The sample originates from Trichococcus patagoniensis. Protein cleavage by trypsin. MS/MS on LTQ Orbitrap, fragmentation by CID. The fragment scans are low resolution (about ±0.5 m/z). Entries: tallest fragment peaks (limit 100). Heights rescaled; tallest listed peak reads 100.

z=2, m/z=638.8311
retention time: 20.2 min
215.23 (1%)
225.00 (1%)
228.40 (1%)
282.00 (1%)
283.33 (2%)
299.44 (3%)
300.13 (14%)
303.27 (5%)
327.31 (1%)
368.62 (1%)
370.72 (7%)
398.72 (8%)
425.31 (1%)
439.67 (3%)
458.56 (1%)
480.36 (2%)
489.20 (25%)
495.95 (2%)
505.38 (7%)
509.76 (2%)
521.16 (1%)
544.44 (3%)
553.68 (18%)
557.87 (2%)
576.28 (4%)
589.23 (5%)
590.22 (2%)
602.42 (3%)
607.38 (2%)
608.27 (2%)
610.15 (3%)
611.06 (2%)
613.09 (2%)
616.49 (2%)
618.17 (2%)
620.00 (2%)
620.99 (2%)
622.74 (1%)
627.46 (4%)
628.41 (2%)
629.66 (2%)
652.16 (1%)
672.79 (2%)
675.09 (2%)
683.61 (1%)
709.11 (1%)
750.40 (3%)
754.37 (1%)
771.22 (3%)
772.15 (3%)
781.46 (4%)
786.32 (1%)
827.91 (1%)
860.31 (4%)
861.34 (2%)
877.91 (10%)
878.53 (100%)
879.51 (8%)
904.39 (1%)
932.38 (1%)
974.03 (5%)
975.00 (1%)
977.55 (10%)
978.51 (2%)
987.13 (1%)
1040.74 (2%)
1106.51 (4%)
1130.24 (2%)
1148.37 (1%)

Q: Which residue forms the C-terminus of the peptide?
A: Lysine, written K.

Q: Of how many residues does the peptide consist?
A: 11 residues long.

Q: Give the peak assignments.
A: b3 = 300.13 | y2 = 303.27 | y8^2 = 489.20 | y4 = 505.38 | y9^2 = 553.68 | y5-18 = 616.49 | y6 = 781.46 | y7 = 878.53 | y7+i = 879.51 | y8 = 977.55 | y8+i = 978.51 | y9 = 1106.51

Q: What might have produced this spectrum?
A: VAEVPFESDRK
Confidence: 99%

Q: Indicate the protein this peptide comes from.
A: P-type Ca(2+) transporter (C8U37_10563, A0A2T5IMW7), residues 415 to 425.

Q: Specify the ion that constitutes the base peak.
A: The ion observed at m/z 878.53 is y7. It represents the last 7 residues (PFESDRK), charge 1+.

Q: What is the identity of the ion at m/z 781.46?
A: The peak at m/z 781.46 comes from y6, that is, the last 6 residues (FESDRK), charge 1+.